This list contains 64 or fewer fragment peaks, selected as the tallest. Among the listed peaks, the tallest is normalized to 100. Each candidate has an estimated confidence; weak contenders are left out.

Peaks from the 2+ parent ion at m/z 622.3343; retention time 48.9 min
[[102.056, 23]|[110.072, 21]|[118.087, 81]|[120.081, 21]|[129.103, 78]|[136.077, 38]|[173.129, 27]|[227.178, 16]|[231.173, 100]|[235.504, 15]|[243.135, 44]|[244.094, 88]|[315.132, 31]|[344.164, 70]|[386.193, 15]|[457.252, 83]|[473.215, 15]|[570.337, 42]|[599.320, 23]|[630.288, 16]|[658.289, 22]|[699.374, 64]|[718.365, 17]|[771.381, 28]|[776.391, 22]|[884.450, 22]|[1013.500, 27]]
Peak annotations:
102.056: imm. E
118.087: y1+
231.173: y2+
244.094: b3+
315.132: b4+
344.164: internal PM[Oxidation]V
457.252: internal PM[Oxidation]VI
570.337: internal PM[Oxidation]VIL
658.289: b7+
699.374: internal PM[Oxidation]VILE
771.381: b8+
884.450: b9+
1013.500: b10+
Match: GDAAPM[Oxidation]VILELV - very high, 99%
Share of listed intensity explained: 65% | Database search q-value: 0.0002 | Protein: Large ribosomal subunit protein bL17 (rplQ, A0A1M6GAK4) | Residues: 101-112 | Order taken from the database: G1-A3, P5-V7

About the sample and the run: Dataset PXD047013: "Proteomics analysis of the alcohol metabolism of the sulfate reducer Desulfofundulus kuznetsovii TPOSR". Source species: Desulfofundulus sp. TPOSR. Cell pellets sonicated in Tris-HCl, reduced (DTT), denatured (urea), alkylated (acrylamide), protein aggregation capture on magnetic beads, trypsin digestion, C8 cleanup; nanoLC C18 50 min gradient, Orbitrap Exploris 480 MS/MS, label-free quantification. Sample conditions: strain: TPOSR (DSM 110707); genome: GCF_011393055.1; material: cells; treatment: lactate (20 mM) as electron donor; time: mid-exponential phase. Protein cleavage by trypsin. The peptide ions were fragmented by HCD; the mass spectrometer was Orbitrap Exploris 480.